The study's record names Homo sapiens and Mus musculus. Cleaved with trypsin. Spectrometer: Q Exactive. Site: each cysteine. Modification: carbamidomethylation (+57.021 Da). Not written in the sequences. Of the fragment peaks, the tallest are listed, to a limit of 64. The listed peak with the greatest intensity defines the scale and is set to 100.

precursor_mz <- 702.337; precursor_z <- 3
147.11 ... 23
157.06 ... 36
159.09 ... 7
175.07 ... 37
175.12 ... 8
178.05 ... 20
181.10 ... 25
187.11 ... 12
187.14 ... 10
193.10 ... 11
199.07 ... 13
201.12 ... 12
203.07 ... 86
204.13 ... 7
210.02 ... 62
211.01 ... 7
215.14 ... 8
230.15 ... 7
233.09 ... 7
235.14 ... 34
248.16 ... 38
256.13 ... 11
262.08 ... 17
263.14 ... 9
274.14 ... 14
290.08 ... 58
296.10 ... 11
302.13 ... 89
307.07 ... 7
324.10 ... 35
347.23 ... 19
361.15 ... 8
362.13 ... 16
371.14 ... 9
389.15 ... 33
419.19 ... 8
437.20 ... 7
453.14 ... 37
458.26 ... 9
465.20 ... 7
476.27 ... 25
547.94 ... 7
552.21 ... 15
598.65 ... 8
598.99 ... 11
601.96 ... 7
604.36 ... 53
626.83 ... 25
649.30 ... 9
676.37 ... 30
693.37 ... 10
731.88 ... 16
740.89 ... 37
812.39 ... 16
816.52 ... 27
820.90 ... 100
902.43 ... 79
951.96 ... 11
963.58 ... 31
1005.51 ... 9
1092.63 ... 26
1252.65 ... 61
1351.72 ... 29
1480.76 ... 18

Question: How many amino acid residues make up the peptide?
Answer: Peptide length = 17 residues.

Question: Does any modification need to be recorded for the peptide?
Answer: Negative.

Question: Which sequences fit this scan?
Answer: SDVYCEVCEFLVKEVTK, 99%

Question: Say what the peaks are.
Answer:
147.11  y1
248.16  y2
347.23  y3
476.27  y4
604.36  y5
816.52  y7
963.58  y8
1092.63  y9
1252.65  y10
626.83  y10^2+
1351.72  y11
676.37  y11^2+
1480.76  y12
740.89  y12^2+
820.90  y13^2+
902.43  y14^2+
601.96  y14^3+
951.96  y15^2+
203.07  b2
302.13  b3
465.20  b4
230.15  y2-H2O
458.26  y4-H2O
731.88  y12-H2O^2+
812.39  y13-NH3^2+
175.07  a2
274.14  a3
437.20  a4
201.12  internal VT
235.14  internal VY-CO
262.08  internal CE-CO
263.14  internal VY
290.08  internal CE
296.10  internal YC-CO
324.10  internal YC
371.14  internal CEV-H2O
389.15  internal CEV
453.14  internal YCE
552.21  internal VYCE